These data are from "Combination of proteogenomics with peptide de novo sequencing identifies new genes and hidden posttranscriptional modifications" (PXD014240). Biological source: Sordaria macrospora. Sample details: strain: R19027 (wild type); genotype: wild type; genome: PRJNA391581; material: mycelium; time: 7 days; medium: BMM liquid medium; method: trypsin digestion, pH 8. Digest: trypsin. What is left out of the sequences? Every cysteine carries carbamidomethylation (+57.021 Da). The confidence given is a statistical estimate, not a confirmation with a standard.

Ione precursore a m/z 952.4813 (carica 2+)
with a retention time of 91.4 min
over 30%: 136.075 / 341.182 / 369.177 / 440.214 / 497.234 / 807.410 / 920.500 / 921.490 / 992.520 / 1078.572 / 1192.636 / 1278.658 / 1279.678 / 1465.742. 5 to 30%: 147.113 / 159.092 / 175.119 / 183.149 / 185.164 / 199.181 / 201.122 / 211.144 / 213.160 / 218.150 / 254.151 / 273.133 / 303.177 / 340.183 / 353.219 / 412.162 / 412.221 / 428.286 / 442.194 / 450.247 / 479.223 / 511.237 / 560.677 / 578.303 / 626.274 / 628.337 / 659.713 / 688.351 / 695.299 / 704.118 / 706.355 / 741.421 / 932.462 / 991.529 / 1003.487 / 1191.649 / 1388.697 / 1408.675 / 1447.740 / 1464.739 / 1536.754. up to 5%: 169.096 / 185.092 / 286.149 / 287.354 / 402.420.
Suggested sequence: [-17.0265]-QGSLAGESLSALTQQFQR
Confidence in the match: secure, 99%
PTMs: cyclisation to pyroglutamate on the N-terminus
Bonds covered: 14 of 17
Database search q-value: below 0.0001
Protein match: C3H1-type domain-containing protein (SMACR_07683, A0A8S9A226)
Residues: 493-510
Neutral mass: 1902.948 Da
Stretches of unproven order: Q1-L4
Peak labels:
175.119  y_1
303.177  y_2
450.247  y_3
578.303  y_4
706.355  y_5
807.410  y_6
920.500  y_7
991.529  y_8
1078.572  y_9
1191.649  y_10
1278.658  y_11
1464.739  y_13
369.177  b_4
440.214  b_5
497.234  b_6
626.274  b_7
286.149  y_2-NH3
1447.740  y_13-NH3
479.223  b_6-H2O
695.299  b_8-H2O
341.182  a_4
412.221  a_5
201.122  int. SL
1465.742  y_13+i